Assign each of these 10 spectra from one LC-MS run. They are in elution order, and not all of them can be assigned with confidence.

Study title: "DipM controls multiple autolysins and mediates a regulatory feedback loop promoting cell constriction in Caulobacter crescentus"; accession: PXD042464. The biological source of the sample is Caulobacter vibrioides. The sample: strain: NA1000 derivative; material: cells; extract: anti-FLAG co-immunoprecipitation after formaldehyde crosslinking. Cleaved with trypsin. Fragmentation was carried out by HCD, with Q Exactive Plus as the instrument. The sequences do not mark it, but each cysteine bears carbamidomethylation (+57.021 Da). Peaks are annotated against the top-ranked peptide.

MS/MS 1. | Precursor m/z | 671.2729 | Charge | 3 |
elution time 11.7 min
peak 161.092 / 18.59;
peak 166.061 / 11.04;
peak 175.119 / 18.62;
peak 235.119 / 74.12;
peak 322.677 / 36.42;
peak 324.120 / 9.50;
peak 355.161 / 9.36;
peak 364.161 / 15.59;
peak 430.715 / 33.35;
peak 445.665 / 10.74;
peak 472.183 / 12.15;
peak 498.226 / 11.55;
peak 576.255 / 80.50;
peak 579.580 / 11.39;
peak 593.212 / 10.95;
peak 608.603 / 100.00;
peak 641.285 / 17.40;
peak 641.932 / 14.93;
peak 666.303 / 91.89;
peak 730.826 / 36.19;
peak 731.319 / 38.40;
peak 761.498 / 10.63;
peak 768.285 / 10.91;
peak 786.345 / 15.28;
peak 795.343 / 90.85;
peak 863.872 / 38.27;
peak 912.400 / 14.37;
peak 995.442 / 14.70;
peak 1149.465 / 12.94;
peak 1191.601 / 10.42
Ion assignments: -
Leading candidate: no peptide assigned
Observed mass: 2010.797 Da

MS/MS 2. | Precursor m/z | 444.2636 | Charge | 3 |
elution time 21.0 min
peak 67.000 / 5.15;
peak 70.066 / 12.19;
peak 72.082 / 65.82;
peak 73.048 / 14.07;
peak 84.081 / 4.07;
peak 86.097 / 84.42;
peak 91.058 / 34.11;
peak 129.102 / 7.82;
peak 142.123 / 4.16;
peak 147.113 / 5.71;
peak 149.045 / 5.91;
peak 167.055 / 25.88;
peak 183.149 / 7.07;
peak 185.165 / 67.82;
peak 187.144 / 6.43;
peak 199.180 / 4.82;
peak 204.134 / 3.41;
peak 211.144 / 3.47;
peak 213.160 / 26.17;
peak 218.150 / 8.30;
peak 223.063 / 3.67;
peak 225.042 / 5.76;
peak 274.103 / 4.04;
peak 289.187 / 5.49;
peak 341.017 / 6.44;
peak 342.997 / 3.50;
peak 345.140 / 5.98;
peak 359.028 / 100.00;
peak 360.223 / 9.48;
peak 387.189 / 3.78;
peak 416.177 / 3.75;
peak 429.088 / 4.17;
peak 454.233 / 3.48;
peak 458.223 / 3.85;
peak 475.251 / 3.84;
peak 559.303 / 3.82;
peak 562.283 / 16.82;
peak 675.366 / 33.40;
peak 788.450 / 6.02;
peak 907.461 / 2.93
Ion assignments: -
Leading candidate: not identified
Observed mass: 1329.769 Da
Seems to contain ions of: VLLSDAAAK (2+, m/z 444.26): 147.113: y1; 213.160: b2; 218.150: y2; 289.187: y3; 360.223: y4; 475.251: y5; 562.283: y6; 675.366: y7; 788.450: y8

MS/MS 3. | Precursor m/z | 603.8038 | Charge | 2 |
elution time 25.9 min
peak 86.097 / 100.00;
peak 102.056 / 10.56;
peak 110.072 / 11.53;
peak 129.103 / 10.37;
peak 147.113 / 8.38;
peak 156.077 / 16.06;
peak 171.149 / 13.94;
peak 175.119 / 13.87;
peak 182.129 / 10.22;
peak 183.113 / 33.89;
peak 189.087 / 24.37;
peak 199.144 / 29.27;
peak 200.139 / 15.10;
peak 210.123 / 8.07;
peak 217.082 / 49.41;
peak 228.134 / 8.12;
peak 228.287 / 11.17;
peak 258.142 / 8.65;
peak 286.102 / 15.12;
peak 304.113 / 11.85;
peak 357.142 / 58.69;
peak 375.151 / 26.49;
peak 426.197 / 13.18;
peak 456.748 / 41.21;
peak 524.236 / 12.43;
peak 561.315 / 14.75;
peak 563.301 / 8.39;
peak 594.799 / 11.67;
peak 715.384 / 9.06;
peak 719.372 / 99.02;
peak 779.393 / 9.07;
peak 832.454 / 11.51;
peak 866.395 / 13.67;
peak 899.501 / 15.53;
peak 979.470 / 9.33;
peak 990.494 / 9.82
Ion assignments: 147.113: y1; 524.236: y4; 866.395: y7; 979.470: y8; 228.134: b2; 129.103: y1-18; 258.142: y2-18; 210.123: b2-18; 200.139: a2; 594.799: prec-18(2+); 86.097: L/I immonium; 102.056: E immonium
Leading candidate: QVLDNLTM[Oxidation]EK
Posterior probability: 0.70
Runners-up: none in contention
Observed mass: 1205.593 Da

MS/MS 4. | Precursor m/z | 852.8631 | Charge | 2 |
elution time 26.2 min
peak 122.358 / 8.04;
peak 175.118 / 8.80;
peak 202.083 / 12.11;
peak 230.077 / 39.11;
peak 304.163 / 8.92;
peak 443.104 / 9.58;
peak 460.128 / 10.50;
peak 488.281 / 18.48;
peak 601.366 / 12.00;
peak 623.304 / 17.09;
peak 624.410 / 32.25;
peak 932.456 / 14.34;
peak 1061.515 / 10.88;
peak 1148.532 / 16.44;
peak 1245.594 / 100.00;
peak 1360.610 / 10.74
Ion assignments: -
Leading candidate: unknown
Observed mass: 1703.712 Da

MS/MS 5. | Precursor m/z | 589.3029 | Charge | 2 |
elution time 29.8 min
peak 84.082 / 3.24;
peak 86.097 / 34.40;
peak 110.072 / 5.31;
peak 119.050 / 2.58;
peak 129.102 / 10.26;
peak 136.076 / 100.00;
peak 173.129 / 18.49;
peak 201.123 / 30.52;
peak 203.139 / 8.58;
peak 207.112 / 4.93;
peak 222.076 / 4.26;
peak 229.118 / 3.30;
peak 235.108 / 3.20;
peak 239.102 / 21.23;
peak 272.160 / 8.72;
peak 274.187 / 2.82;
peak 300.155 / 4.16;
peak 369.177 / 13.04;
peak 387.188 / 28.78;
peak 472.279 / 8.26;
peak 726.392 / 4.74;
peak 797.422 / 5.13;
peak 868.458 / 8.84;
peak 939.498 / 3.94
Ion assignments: -
Leading candidate: none found
Observed mass: 1176.591 Da

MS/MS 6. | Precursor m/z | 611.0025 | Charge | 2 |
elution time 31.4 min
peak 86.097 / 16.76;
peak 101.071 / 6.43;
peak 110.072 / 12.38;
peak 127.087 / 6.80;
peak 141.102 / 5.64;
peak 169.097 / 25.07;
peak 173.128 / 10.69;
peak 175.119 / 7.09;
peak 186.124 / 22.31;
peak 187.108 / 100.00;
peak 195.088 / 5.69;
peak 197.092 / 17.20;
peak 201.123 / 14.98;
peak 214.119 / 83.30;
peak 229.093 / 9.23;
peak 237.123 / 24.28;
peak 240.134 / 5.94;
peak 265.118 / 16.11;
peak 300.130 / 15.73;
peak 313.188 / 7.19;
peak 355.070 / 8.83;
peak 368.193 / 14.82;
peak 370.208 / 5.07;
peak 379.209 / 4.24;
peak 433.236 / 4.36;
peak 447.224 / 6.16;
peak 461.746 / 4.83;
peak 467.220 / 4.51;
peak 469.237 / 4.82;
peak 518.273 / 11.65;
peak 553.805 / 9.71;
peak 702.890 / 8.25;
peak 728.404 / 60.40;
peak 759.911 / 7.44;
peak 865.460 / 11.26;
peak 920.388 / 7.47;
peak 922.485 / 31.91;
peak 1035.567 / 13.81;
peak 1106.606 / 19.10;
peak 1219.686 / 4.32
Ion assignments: -
Leading candidate: no reliable match
Observed mass: 1219.990 Da

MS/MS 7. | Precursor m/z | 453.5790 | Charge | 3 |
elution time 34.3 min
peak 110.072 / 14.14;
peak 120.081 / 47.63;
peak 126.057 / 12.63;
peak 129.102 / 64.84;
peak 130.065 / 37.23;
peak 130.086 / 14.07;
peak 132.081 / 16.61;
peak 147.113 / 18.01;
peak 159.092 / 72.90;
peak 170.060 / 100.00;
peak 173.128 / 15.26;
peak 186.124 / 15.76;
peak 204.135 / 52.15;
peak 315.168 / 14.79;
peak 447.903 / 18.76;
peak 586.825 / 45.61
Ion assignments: 147.113: y1; 204.135: y2; 586.825: y11(2+); 129.102: y1-18; 130.086: y1-17; 186.124: y2-18; 315.168: y3-18; 447.903: prec-17(3+); 120.081: F immonium; 159.092: W immonium
Leading candidate: WGPRPAITFEGK
Posterior probability: 0.90
Runners-up: none in contention
Elemental formula: C64H95N17O16 | Precursor error: +0.7 ppm | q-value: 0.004 | Observed mass: 1357.715 Da

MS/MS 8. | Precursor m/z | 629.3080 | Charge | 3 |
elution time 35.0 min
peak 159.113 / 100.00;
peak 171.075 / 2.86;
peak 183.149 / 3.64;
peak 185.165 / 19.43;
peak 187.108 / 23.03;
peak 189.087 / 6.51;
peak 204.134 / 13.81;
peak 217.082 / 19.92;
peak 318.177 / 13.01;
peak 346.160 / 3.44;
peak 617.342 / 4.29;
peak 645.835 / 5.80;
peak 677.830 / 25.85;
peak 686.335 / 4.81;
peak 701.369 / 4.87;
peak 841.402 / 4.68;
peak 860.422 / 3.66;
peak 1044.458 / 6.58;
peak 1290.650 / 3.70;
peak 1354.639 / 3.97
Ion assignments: -
Leading candidate: unknown
Observed mass: 1884.902 Da

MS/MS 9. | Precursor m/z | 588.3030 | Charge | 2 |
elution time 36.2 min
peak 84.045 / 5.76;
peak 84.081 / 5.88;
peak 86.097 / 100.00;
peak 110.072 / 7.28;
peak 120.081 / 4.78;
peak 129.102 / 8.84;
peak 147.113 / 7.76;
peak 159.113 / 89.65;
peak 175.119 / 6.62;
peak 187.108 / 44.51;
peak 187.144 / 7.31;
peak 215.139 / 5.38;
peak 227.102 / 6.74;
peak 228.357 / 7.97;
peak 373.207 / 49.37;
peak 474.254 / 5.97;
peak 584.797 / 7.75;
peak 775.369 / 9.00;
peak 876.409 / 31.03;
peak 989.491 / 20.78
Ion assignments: -
Leading candidate: none found
Observed mass: 1174.591 Da

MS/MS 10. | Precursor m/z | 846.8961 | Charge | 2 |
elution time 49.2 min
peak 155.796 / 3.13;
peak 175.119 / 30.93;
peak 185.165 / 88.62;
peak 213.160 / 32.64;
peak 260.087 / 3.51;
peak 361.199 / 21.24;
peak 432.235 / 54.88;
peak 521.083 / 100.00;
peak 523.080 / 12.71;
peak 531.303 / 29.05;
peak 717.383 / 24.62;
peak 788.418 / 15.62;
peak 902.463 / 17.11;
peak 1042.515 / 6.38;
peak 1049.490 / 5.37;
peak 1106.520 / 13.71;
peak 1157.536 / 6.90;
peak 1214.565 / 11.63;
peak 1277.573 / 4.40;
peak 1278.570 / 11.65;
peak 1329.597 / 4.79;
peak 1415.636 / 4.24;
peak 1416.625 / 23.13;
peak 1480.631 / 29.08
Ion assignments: -
Leading candidate: not identified
Observed mass: 1691.778 Da